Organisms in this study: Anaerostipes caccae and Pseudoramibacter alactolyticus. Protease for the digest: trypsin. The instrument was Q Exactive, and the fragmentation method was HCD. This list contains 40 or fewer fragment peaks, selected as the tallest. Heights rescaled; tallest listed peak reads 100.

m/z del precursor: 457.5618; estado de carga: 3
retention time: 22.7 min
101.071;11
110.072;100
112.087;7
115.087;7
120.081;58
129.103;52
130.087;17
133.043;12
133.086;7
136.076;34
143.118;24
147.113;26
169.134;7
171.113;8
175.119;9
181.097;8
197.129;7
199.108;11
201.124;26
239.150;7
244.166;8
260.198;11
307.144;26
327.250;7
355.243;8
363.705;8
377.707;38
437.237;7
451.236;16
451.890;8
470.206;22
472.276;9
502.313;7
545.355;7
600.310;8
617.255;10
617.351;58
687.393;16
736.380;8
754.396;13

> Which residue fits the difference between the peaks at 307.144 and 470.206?
The residue matching the gap of 163.062 is tyrosine (Y), residue mass 163.063.

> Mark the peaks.
- 110.072: imm(H)
- 112.087: imm(R-NH3)
- 120.081: b2-NH3(2+)
- 129.103: y1-H2O
- 130.087: y1-NH3
- 133.043: imm(C(cam))
- 136.076: imm(Y)
- 147.113: y1
- 239.150: b2-NH3
- 307.144: y2
- 327.250: a3
- 355.243: b3
- 377.707: b6(2+)
- 451.236: b7(2+)
- 451.890: precursor-NH3(3+)
- 470.206: y3
- 502.313: b4
- 600.310: b5-NH3
- 617.351: b5
- 736.380: b6-H2O
- 754.396: b6

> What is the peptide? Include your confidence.
RVVFDHFYC(cam)K (prob. 99%)

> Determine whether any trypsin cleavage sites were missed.
Total missed: 1 (after R1).

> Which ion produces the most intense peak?
That's imm(H) at m/z 110.072, in other words the immonium ion of histidine.

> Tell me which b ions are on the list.
b3, b4, b5, b6 and b7.

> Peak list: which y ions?
y1, y2 and y3.